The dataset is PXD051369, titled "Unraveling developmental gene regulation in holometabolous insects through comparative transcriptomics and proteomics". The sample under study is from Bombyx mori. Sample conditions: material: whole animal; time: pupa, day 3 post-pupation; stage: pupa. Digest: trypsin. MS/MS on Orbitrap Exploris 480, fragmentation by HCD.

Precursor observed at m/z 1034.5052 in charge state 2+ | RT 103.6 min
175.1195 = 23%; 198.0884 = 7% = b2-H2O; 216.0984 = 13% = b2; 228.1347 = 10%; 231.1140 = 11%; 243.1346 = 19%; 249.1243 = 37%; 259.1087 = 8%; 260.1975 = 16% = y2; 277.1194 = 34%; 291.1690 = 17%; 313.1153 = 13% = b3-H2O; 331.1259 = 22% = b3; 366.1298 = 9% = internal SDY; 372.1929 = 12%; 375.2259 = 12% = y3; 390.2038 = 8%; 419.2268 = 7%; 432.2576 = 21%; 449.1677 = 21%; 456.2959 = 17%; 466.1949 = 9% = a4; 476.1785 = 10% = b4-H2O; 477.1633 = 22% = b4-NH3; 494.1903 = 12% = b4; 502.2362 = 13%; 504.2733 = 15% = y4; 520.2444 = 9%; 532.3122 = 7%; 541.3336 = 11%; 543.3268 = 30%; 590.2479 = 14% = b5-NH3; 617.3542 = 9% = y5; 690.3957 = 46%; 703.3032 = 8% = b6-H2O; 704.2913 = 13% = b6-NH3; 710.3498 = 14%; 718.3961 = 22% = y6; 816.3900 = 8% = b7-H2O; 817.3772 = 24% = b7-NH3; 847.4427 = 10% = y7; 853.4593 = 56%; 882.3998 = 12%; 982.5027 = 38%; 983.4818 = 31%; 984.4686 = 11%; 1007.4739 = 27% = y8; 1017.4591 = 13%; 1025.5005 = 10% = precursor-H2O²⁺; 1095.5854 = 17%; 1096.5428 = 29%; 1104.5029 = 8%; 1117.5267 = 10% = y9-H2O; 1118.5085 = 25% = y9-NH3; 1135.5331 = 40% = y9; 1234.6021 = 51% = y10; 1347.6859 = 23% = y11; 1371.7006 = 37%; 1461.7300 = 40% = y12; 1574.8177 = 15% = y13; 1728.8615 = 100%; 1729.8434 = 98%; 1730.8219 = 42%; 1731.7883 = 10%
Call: QSDYLNLVQC[+57.0215]ETLEDLK, 99%
PTMs: carbamidomethylation on C10
Elemental formula: C88H142N22O33S
Monoisotopic mass: 2066.9830 Da
Matched intensity: 37%
Backbone bonds with an ion: 14 of 16
Protein match: V-type proton ATPase subunit (732966, Q1HPX1)
Taxon: Bombyx mori
Measured neutral mass: 2066.996 Da
Residues the ladder does not order: Q1-S2, L16-K17